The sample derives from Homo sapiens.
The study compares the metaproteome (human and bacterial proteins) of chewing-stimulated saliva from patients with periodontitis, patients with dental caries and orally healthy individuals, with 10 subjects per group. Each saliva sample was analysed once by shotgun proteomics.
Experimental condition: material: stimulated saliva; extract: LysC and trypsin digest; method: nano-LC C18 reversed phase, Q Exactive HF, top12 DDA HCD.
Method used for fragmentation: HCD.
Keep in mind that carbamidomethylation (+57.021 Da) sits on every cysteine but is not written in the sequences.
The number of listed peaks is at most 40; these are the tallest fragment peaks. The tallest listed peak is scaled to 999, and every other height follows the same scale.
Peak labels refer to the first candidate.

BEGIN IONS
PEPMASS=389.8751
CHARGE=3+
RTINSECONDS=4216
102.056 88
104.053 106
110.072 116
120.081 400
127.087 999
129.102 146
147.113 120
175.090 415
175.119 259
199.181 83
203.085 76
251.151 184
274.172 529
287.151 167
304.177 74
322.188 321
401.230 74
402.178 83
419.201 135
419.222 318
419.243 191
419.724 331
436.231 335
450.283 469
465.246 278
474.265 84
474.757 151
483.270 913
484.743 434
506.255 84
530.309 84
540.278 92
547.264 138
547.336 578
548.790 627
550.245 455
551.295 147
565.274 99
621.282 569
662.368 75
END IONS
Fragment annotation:
| m/z | ion |
|---|---|
| 147.113 | y1 +K |
| 450.283 | y3 +FR |
| 547.336 | y4 +P |
| 274.172 | y4²⁺ |
| 662.368 | y5 +D |
| 483.270 | y7²⁺ +FR |
| 548.790 | y8²⁺ +M |
| 203.085 | b2 +AM |
| 506.255 | b4 +FR |
| 621.282 | b5 +D |
| 129.102 | y1-H2O |
| 530.309 | y4-NH3 |
| 474.265 | y7-H2O²⁺ |
| 474.757 | y7-NH3²⁺ |
| 540.278 | y8-NH3²⁺ |
| 175.090 | a2 |
| 304.177 | int(FR) |
| 401.230 | int(PFR) |
| 419.201 | int(FRD) |
| 550.245 | int(MFRD) |
| 104.053 | M immonium |
| 120.081 | F immonium |
Possible peptides:
#1 AMFRDPFRK, 99%
Formula: C53H82N16O12S; Error: +1.4 ppm; Share of listed intensity explained: 58%; Bonds covered: 6 of 8; Source protein: Glutamine synthetase (GLUL, P15104); Location: 83-91; Species: Homo sapiens; Observed mass: 1166.603 Da; Order taken from the database: F3-R4, F7-R8